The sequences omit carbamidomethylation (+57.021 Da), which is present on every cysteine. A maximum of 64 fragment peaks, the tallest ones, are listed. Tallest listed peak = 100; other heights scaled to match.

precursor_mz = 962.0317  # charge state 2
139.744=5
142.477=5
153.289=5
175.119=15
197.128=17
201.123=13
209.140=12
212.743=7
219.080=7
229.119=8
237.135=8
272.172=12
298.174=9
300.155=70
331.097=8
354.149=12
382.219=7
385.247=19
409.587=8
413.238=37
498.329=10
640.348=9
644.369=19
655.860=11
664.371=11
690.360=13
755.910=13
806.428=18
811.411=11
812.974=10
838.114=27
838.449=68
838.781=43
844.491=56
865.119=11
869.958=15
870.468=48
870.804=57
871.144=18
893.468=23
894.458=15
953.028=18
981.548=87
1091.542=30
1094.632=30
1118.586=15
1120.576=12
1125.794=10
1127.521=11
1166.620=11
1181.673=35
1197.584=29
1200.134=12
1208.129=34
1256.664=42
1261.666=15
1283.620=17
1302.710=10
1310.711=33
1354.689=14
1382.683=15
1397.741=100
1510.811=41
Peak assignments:
175.119 y(1)
201.123 internal-LS
229.119 internal-DI
272.172 y(2)
298.174 internal-SLP
300.155 b(3)
385.247 a(4)
413.238 b(4)
640.348 b(12)(2+)
644.369 y(6)
655.860 y(12)(2+)
690.360 y(13)-H2O(2+)
755.910 y(14)(2+)
811.411 b(8)-H2O
844.491 y(8)
869.958 y(16)(2+)
953.028 precursor-H2O(2+)
981.548 y(9)
1094.632 y(10)
1166.620 b(11)
1181.673 y(11)
1261.666 b(12)-H2O
1310.711 y(12)
1397.741 y(13)
1510.811 y(14)
Proposed peptide: LADILSESLHSLATSLPR (very strong)
Molecular formula: C84H143N23O28
Theoretical neutral mass: 1922.0473 Da
Precursor error: +0.8 ppm
Source protein: TELO2-interacting protein 1 homolog (TTI1, O43156)
Organism: Homo sapiens
Measured neutral mass: 1922.049 Da
Order not fixed by the main ion series: L1-A2, A13-L16

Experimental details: In terms of species, the sample is from Homo sapiens. Recorded for this sample: run type: fraction series; strain: Hep3B; material: cells; health: hepatocellular carcinoma; method: Q Exactive, data-dependent LC-MS/MS; fraction: fraction 20. Note that fragmentation was by HCD.